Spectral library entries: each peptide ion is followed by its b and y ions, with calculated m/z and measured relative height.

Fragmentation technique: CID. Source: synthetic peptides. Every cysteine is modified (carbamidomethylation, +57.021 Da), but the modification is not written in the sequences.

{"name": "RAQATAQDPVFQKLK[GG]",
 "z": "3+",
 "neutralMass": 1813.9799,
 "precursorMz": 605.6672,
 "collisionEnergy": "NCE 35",
 "mzs": [261.156, 315.700, 356.204, 364.196, 374.240, 389.235, 421.709, 427.241, 470.236, 487.295, 502.335, 519.770, 528.289, 544.809, 593.304, 599.326, 630.393, 644.356, 657.333, 694.880, 721.381, 727.385, 730.399, 777.462, 794.428, 829.947, 842.411, 876.530, 939.464, 973.583, 1038.533, 1088.610, 1185.601],
 "intensities": [12, 1, 3, 2, 9, 19, 10, 5, 45, 100, 19, 26, 11, 13, 14, 9, 19, 4, 6, 1, 9, 17, 3, 83, 1, 1, 59, 6, 1, 15, 12, 3, 1],
 "annotation": ["y1", "y4²⁺", "b3", "b7²⁺", "y2", "y5²⁺", "b8²⁺", "b4", "b9²⁺", "y7²⁺", "y3", "b10²⁺", "b5", "y8²⁺", "b11²⁺", "b6", "y4", "y10²⁺", "b12²⁺", "y11²⁺", "b13²⁺", "b7", "y12²⁺", "y5", "y13²⁺", "y14²⁺", "b8", "y6", "b9", "y7", "b10", "y8", "b11"]}

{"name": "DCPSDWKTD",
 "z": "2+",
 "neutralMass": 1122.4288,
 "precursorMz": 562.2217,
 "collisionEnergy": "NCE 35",
 "mzs": [235.092, 276.065, 363.187, 373.118, 376.167, 424.693, 445.179, 460.150, 495.703, 504.708, 549.267, 575.177, 664.294, 751.326, 761.256, 848.378, 889.351, 990.399],
 "intensities": [5, 40, 5, 1, 1, 18, 2, 3, 14, 8, 8, 4, 5, 7, 9, 100, 6, 1],
 "annotation": ["y2", "b2", "y3", "b3", "y6²⁺", "y7²⁺", "b7²⁺", "b4", "b8²⁺", "y8²⁺", "y4", "b5", "y5", "y6", "b6", "y7", "b7", "b8"]}

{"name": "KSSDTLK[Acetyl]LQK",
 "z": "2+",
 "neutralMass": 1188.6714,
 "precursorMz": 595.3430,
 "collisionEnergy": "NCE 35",
 "mzs": [216.134, 260.124, 275.171, 303.166, 388.255, 401.719, 418.193, 444.263, 458.261, 487.779, 519.241, 522.290, 531.295, 558.361, 632.325, 671.445, 772.493, 802.430, 887.520, 915.515, 974.552, 1043.573, 1061.584],
 "intensities": [2, 2, 5, 2, 15, 4, 27, 3, 6, 4, 2, 2, 4, 22, 8, 9, 44, 18, 8, 24, 34, 32, 100],
 "annotation": ["b2", "b5²⁺", "y2", "b3", "y3", "b7²⁺", "b4", "y7²⁺", "b8²⁺", "y8²⁺", "b5", "b9²⁺", "y9²⁺", "y4", "b6", "y5", "y6", "b7", "y7", "b8", "y8", "b9", "y9"]}

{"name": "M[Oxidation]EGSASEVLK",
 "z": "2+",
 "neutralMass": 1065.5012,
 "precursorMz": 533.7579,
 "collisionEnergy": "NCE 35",
 "mzs": [260.197, 277.085, 334.107, 359.265, 421.139, 460.240, 488.308, 492.176, 575.340, 646.377, 708.250, 733.409, 790.430, 807.319, 919.473, 920.403],
 "intensities": [12, 24, 9, 7, 10, 2, 7, 14, 27, 23, 1, 22, 100, 5, 7, 5],
 "annotation": ["y2", "b2", "b3", "y3", "b4", "y9²⁺", "y4", "b5", "y5", "y6", "b7", "y7", "y8", "b8", "y9", "b9"]}

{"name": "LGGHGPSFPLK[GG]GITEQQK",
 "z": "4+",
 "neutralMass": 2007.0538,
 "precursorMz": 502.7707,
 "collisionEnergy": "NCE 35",
 "mzs": [171.113, 183.100, 275.171, 303.653, 317.164, 349.193, 365.193, 373.706, 377.188, 402.217, 403.230, 419.238, 421.560, 422.215, 425.714, 459.254, 468.261, 482.256, 492.937, 523.285, 529.623, 532.273, 535.951, 548.630, 578.637, 579.828, 594.316, 603.325, 606.299, 613.323, 621.323, 628.354, 632.331, 633.320, 688.378, 701.888, 738.902, 746.404, 753.368, 793.930, 803.426, 822.441],
 "intensities": [1, 1, 1, 1, 10, 3, 2, 2, 14, 8, 7, 72, 2, 2, 13, 13, 8, 9, 3, 11, 2, 11, 2, 3, 1, 8, 4, 13, 5, 10, 3, 100, 67, 56, 8, 4, 1, 3, 31, 1, 11, 2],
 "annotation": ["b2", "b4²⁺", "y2", "b7²⁺", "y5²⁺", "y8³⁺", "b4", "y6²⁺", "b8²⁺", "y7²⁺", "y3", "y10³⁺", "b12³⁺", "b5", "b9²⁺", "b13³⁺", "y11³⁺", "b10²⁺", "b14³⁺", "y8²⁺", "y13³⁺", "y4", "b15³⁺", "y14³⁺", "b16³⁺", "y9²⁺", "y15³⁺", "b11²⁺", "b7", "y16³⁺", "b17³⁺", "y10²⁺", "y17³⁺", "y5", "b13²⁺", "y11²⁺", "b14²⁺", "y6", "b8", "y13²⁺", "y7", "y14²⁺"]}

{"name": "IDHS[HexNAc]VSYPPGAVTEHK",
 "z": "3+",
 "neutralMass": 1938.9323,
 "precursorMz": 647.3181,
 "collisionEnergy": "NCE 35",
 "mzs": [229.118, 284.172, 342.687, 366.177, 371.198, 413.214, 419.725, 421.698, 468.251, 503.230, 514.262, 549.783, 551.756, 593.299, 600.283, 613.330, 628.793, 656.289, 664.312, 684.367, 713.846, 741.389, 755.357, 787.888, 828.891, 838.442, 842.389, 856.418, 897.421, 913.931, 935.495, 1005.452, 1098.558, 1185.590, 1284.658],
 "intensities": [2, 4, 3, 6, 1, 2, 4, 2, 100, 8, 11, 9, 15, 6, 6, 10, 3, 1, 3, 5, 2, 8, 69, 6, 4, 37, 4, 7, 9, 4, 52, 17, 6, 11, 2],
 "annotation": ["b2", "y2", "y6²⁺", "b3", "y7²⁺", "y3", "y8²⁺", "b6²⁺", "y9²⁺", "b7²⁺", "y4", "y10²⁺", "b8²⁺", "y11²⁺", "b9²⁺", "y5", "b10²⁺", "b4", "b11²⁺", "y6", "b12²⁺", "y7", "b5", "y13²⁺", "b14²⁺", "y8", "b6", "y14²⁺", "b15²⁺", "y15²⁺", "y9", "b7", "y10", "y11", "y12"]}

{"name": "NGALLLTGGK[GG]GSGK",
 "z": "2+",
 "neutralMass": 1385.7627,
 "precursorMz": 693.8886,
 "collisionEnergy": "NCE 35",
 "mzs": [204.134, 243.109, 291.166, 348.188, 356.193, 459.754, 469.277, 516.296, 520.298, 572.838, 582.361, 590.326, 592.325, 608.356, 620.836, 636.867, 647.347, 683.409, 704.369, 740.430, 797.452, 805.416, 918.500, 1031.584, 1039.589, 1096.611, 1144.668, 1183.643, 1240.664],
 "intensities": [2, 21, 3, 14, 19, 1, 18, 3, 4, 15, 12, 9, 2, 5, 2, 29, 25, 10, 64, 3, 2, 100, 82, 46, 14, 5, 15, 6, 3],
 "annotation": ["y2", "b3", "y3", "y4", "b4", "y9²⁺", "b5", "y10²⁺", "b10²⁺", "y11²⁺", "b6", "y5", "b12²⁺", "y12²⁺", "b13²⁺", "y13²⁺", "y6", "b7", "y7", "b8", "b9", "y8", "y9", "y10", "b10", "b11", "y11", "b12", "b13"]}

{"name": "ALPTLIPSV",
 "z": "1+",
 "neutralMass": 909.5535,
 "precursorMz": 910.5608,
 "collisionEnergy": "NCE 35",
 "mzs": [302.171, 383.229, 415.255, 496.313, 609.397, 706.450, 726.440, 793.482],
 "intensities": [1, 3, 3, 23, 100, 1, 9, 2],
 "annotation": ["y3", "b4", "y4", "b5", "b6", "b7", "y7", "b8"]}

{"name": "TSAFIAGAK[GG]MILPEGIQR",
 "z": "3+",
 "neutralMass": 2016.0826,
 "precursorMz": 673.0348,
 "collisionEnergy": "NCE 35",
 "mzs": [237.145, 260.124, 303.178, 350.193, 407.193, 416.262, 463.277, 473.283, 481.259, 520.277, 528.797, 546.779, 591.314, 602.326, 603.321, 648.335, 649.866, 659.863, 685.385, 699.378, 708.389, 713.895, 719.372, 749.414, 772.911, 801.421, 805.956, 812.462, 857.963, 879.490, 915.009, 921.993, 925.547, 958.525, 961.510, 1056.587, 1092.551, 1205.635, 1318.719],
 "intensities": [2, 3, 2, 27, 22, 2, 3, 10, 3, 15, 6, 4, 15, 6, 17, 7, 13, 32, 7, 100, 2, 26, 10, 47, 5, 9, 49, 22, 2, 25, 28, 4, 5, 4, 4, 3, 4, 7, 9],
 "annotation": ["y4²⁺", "b3", "y2", "y6²⁺", "b4", "y3", "y8²⁺", "y4", "b9²⁺", "b5", "y9²⁺", "b10²⁺", "b6", "y5", "b11²⁺", "b7", "y10²⁺", "b12²⁺", "y11²⁺", "y6", "b13²⁺", "y12²⁺", "b8", "y13²⁺", "b14²⁺", "b15²⁺", "y14²⁺", "y7", "b16²⁺", "y15²⁺", "y16²⁺", "b17²⁺", "y8", "y17²⁺", "b9", "y9", "b10", "b11", "b12"]}

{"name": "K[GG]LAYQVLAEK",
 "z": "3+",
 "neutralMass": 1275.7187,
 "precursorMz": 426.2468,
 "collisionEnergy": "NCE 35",
 "mzs": [147.113, 178.618, 214.137, 230.642, 276.155, 280.176, 295.668, 344.205, 347.193, 356.229, 359.698, 409.232, 460.277, 461.256, 465.774, 501.293, 559.345, 565.814, 590.330, 687.404, 718.388, 817.457],
 "intensities": [3, 2, 2, 13, 4, 14, 6, 6, 54, 9, 100, 69, 94, 26, 30, 8, 76, 4, 14, 6, 25, 12],
 "annotation": ["y1", "b2²⁺", "b3²⁺", "y4²⁺", "y2", "y5²⁺", "b4²⁺", "y6²⁺", "y3", "b2", "b5²⁺", "b6²⁺", "y4", "y8²⁺", "b7²⁺", "b8²⁺", "y5", "b9²⁺", "b4", "y6", "b5", "b6"]}

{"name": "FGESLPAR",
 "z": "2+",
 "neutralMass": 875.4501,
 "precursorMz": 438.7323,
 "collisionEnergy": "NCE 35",
 "mzs": [175.119, 205.097, 228.650, 246.156, 334.140, 336.687, 343.209, 365.198, 421.172, 456.293, 534.256, 543.325, 672.367, 702.346, 729.389],
 "intensities": [2, 29, 1, 3, 35, 6, 100, 6, 29, 29, 32, 60, 29, 1, 19],
 "annotation": ["y1", "b2", "y4²⁺", "y2", "b3", "y6²⁺", "y3", "y7²⁺", "b4", "y4", "b5", "y5", "y6", "b7", "y7"]}

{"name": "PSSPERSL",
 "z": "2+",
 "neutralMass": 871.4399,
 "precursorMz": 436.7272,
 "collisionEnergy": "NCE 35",
 "mzs": [185.092, 219.134, 272.124, 301.169, 327.664, 344.685, 371.180, 375.235, 498.219, 504.278, 601.330, 688.362, 775.394],
 "intensities": [34, 2, 19, 21, 5, 16, 6, 5, 2, 8, 100, 95, 37],
 "annotation": ["b2", "y2", "b3", "y5²⁺", "b6²⁺", "y6²⁺", "b7²⁺", "y3", "b5", "y4", "y5", "y6", "y7"]}

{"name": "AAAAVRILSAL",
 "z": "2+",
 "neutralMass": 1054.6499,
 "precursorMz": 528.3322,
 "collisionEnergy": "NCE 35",
 "mzs": [203.139, 214.119, 285.156, 290.171, 383.750, 384.224, 403.255, 427.266, 457.295, 462.785, 492.814, 516.339, 540.325, 653.409, 672.440, 766.493, 771.509, 842.546, 853.525, 913.583, 924.562],
 "intensities": [5, 2, 3, 38, 2, 5, 3, 7, 6, 21, 4, 7, 4, 6, 7, 100, 7, 3, 14, 3, 9],
 "annotation": ["y2", "b3", "b4", "y3", "b8²⁺", "b5", "y4", "b9²⁺", "y9²⁺", "b10²⁺", "y10²⁺", "y5", "b6", "b7", "y6", "b8", "y7", "y8", "b9", "y9", "b10"]}

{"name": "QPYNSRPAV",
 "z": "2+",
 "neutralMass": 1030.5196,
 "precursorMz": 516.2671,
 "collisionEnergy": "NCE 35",
 "mzs": [286.176, 403.711, 442.277, 452.238, 457.728, 529.309, 643.352, 746.358, 806.416],
 "intensities": [100, 61, 51, 3, 11, 51, 25, 1, 9],
 "annotation": ["y3", "y7²⁺", "y4", "y8²⁺", "b8²⁺", "y5", "y6", "b6", "y7"]}